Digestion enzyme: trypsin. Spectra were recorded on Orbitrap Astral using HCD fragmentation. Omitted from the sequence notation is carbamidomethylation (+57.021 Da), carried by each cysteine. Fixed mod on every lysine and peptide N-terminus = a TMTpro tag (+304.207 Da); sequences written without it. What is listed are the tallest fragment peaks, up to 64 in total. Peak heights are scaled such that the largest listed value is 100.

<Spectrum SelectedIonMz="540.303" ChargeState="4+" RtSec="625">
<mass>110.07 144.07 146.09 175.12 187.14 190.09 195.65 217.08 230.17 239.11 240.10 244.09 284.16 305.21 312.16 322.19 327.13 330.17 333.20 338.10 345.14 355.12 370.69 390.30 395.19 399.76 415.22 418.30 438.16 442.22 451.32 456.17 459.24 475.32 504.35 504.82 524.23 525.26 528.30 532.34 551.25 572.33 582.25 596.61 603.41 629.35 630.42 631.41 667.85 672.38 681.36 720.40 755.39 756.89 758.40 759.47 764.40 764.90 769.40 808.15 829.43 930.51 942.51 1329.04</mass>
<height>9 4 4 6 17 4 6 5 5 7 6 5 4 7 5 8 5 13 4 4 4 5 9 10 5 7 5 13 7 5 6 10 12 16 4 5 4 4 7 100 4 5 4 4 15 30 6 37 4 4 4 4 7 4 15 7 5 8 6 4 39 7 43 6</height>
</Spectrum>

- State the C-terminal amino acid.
  Residue: arginine (R).

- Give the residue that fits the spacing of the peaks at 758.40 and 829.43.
  Gap of 71.03 observed, consistent with residue mass 71.04 for alanine (A).

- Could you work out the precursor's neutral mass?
  A neutral mass of 2157.183 Da follows from (m/z − 1.00728) × 4.

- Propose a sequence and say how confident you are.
  IGGVQQDTILAEGLHFR (99%)

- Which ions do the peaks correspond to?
  110.07 -> imm H, 175.12 -> y1, 217.08 -> internal DT, 244.09 -> internal QD, 305.21 -> tag ion, 312.16 -> internal DTI-H2O, 322.19 -> y2, 327.13 -> internal QDT-H2O, 330.17 -> internal DTI, 345.14 -> internal QDT, 370.69 -> y6-H2O²⁺, 390.30 -> a1, 415.22 -> y7²⁺, 418.30 -> b1, 442.22 -> y3-NH3, 459.24 -> y3, 475.32 -> b2, 504.35 -> a3, 528.30 -> y9²⁺, 532.34 -> b3, 572.33 -> y4, 603.41 -> a4, 629.35 -> y5, 631.41 -> b4, 755.39 -> y13-H2O²⁺, 758.40 -> y6, 759.47 -> b5, 764.40 -> y13²⁺, 764.90 -> y13²⁺ 13C, 829.43 -> y7, 942.51 -> y8

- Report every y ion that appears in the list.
  y1, y2, y3, y4, y5, y6, y7, y8, y9 and y13.

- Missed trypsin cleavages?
  There are none.

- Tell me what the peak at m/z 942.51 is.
  What appears at m/z 942.51 is y8, namely the last 8 residues (LAEGLHFR), charge 1+.